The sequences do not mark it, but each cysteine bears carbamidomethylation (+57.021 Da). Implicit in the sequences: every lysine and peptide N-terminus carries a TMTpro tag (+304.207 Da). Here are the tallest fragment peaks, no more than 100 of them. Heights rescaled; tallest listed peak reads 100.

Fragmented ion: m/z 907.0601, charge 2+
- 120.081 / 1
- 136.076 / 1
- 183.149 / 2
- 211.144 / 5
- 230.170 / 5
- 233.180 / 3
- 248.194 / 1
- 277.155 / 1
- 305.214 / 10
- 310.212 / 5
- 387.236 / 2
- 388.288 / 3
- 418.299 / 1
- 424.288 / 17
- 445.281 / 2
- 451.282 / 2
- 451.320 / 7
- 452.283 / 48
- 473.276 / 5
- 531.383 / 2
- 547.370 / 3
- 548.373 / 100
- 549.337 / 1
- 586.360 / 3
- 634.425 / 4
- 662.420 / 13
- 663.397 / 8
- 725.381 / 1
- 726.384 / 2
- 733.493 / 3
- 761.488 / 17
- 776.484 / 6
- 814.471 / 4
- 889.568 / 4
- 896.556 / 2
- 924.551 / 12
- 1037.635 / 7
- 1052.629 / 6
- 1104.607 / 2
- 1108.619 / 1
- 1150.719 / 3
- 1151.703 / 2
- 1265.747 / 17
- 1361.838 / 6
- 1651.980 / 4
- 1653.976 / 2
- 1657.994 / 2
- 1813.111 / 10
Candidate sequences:
  FPLVYILDPK: 99%
Modified residues: only the fixed ones | Precursor error: +0.6 ppm | Share of listed intensity explained: 88% | Cleavages seen: 9 of 9 | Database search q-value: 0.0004 | Source protein: Alpha-2-macroglobulin (LOC103057914, A0A9F5J5F3) | Observed mass: 1812.106 Da
Marked peaks: 120.081: Imm-F | 136.076: Imm-Y | 183.149: internal PL-CO | 211.144: internal PL | 277.155: internal YI | 305.214: tag ion | 310.212: internal PLV | 424.288: a1 | 451.320: y1 | 452.283: b1 | 473.276: internal PLVY | 548.373: y2 | 549.337: b2 | 586.360: internal PLVYI | 634.425: a3 | 662.420: b3 | 663.397: y3 | 733.493: a4 | 761.488: b4 | 776.484: y4 | 889.568: y5 | 896.556: a5 | 924.551: b5 | 1037.635: b6 | 1052.629: y6 | 1150.719: b7 | 1151.703: y7 | 1265.747: b8 | 1361.838: y9 | 1813.111: parent

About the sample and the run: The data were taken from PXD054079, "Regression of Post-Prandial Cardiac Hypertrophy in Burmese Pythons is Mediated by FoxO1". The biological source of the sample is Python bivittatus. Proteins were cut into peptides with trypsin. MS/MS acquired on Q Exactive HF-X. Peaks come from MaxQuant's processed lists, in which most multiply charged fragments are given as 1+.